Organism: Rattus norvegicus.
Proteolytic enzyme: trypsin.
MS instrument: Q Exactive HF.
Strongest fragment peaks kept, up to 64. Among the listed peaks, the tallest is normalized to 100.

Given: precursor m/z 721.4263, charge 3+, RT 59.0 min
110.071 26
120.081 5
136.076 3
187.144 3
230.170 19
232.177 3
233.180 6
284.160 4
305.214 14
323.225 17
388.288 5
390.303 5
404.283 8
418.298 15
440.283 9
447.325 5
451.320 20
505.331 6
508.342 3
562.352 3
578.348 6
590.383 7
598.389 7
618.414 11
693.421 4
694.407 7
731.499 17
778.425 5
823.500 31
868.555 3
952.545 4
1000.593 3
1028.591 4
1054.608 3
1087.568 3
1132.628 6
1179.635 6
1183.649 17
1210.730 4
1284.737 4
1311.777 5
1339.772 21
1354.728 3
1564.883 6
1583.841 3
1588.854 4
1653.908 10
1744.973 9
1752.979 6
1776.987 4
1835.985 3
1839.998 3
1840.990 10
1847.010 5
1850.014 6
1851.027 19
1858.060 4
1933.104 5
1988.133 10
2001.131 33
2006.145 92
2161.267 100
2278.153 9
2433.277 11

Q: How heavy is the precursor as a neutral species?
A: The value is 2161.257 Da, the product of (m/z − 1.00728) and 3.

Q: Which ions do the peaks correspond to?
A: 451.320 y1 +K(tmtpro); 598.389 y2 +F; 823.500 y4 +PQ; 952.545 y5 +E; 1744.973 y10; 418.298 b1 +(tmtpro)-I; 505.331 b2 +S; 562.352 b3 +G; 778.425 b5 +SE; 1210.730 b6 +K(tmtpro); 1339.772 b7 +E; 1564.883 b9 +PQ; 390.303 a1; 1311.777 a7; 120.081 F immonium; 305.214 cleaved tag

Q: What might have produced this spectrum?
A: (tmtpro)-ISGSEK(tmtpro)EPQFK(tmtpro), probability 99%
Likely interfering peptide: (tmtpro)-TVLIHC(cam)PNNINEK(tmtpro)/3 at m/z 720.74, with 618.414 b3; 694.407 y3; 731.499 b4; 868.555 b5; 1028.591 b6; 1132.628 y7